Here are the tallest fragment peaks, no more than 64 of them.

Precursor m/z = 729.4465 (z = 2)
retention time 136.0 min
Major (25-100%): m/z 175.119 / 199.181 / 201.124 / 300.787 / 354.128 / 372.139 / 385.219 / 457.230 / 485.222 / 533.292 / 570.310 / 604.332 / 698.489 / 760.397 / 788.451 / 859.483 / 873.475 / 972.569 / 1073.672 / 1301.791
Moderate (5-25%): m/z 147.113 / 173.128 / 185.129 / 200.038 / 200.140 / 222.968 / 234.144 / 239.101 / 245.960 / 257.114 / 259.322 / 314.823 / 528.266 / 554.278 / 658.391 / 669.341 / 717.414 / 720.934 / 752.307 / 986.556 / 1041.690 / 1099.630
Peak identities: 175.12 (y1) | 698.49 (y6) | 1073.67 (y9) | 1301.79 (y11) | 385.22 (b3) | 760.40 (b6) | 873.48 (b7) | 986.56 (b8) | 1099.63 (b9) | 720.93 (p-NH3^2+)
Top hit: RLDFLDILLLAR (confident)
Mods: none; Formula: C68H116N18O17; Calculated monoisotopic mass: 1456.8766 Da; Matched intensity: 33%; Bond coverage: 7 of 11; Stretches of unproven order: L2-D3, F4-D6, L10-A11

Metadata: The sample under study is from Rattus norvegicus. Conditions of this sample: strain: Sprague-Dawley; material: liver; treatment: disulfiram; dose: 100 mg/kg body weight; medium: standard diet; time: 12 weeks. Digestion protease: trypsin. Mass spectrometer Q Exactive, fragmentation HCD.